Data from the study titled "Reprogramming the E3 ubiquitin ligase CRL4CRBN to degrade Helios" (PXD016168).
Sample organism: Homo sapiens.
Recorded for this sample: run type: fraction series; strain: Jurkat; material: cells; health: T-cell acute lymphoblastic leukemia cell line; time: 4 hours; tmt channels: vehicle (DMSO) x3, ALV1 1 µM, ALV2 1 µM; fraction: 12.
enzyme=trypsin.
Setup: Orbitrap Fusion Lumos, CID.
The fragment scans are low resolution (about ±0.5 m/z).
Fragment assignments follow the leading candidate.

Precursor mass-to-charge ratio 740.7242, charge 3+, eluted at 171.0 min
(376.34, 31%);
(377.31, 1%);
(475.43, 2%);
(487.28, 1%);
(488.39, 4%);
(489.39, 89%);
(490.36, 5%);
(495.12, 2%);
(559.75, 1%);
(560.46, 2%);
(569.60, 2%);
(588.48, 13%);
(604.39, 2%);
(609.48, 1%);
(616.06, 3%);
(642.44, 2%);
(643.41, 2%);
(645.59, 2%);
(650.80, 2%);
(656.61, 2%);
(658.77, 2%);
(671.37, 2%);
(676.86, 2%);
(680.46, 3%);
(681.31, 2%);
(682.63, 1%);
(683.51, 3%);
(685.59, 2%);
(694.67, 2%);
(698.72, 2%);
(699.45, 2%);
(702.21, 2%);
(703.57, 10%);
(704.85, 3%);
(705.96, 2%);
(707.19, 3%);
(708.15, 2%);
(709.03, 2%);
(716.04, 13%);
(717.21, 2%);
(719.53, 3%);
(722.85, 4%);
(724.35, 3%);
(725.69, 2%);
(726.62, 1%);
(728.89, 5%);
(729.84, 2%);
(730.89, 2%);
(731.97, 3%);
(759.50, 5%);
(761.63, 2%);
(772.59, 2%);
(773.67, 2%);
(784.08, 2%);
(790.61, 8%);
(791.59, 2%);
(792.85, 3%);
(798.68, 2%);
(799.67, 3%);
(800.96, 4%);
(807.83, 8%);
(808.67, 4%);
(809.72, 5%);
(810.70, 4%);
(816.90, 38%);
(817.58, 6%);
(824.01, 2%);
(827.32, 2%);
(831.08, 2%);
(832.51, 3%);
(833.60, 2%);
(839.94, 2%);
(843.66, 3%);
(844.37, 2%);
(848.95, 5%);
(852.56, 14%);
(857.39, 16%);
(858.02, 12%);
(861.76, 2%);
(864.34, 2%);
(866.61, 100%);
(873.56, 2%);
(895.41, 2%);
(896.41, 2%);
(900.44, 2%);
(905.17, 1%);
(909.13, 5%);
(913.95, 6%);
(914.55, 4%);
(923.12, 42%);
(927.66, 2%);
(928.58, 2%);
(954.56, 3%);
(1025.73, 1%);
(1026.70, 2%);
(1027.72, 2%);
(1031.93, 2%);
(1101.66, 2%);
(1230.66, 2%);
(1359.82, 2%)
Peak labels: y1 +K(+229.16) = 376.34, y2 +I = 489.39, y3 +V = 588.48, y4 +D = 703.57, y5 +S = 790.61, y8 2+ +EEA = 560.46, b8 = 954.56, b10 +FE = 1230.66, b10 2+ = 616.06, b11 2+ +E = 680.46, b12 2+ +A = 716.04, b13 2+ +S = 759.50, b14 2+ +D = 816.90, b15 2+ +V = 866.61, b16 2+ +I = 923.12, y6-H2O = 843.66, b15-H2O 2+ = 857.39, y1 M+1 = 377.31, y2 M+1 = 490.36, y5 M+1 = 791.59
Suggested sequence: FSQMLHPIFEEASDVIK(+229.16)
Posterior probability: 98%
Modified residues: a TMT 6/10/11-plex tag on K17; Elemental formula: C99[13C]4H159N22[15N]O29S; Share of listed intensity explained: 64%; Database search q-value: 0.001; Observed mass: 2219.151 Da; Residues the ladder does not order: F1-I8